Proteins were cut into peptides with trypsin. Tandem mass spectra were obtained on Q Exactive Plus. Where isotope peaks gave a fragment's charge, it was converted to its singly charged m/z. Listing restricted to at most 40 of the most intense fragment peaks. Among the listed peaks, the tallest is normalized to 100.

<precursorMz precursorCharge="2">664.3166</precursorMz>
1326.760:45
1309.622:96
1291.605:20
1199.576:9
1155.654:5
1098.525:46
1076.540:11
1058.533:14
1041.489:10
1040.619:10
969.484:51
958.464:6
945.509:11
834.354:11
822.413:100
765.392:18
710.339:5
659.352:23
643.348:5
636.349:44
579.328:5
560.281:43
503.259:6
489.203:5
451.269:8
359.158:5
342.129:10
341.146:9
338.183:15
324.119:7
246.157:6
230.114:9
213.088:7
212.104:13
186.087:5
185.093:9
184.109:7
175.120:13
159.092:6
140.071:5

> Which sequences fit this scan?
QTEFGEGQIYR
Conf.: firm, 99%

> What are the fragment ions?
y(1) 175.120, int. GQ 186.087, b(2)-H2O 212.104, b(2)-NH3 213.088, b(2) 230.114, y(2) 338.183, b(3)-H2O 341.146, b(3)-NH3 342.129, b(3) 359.158, y(3) 451.269, b(4)-NH3 489.203, y(4) 579.328, y(5) 636.349, y(6) 765.392, y(7) 822.413, y(8) 969.484, y(9) 1098.525, y(10) 1199.576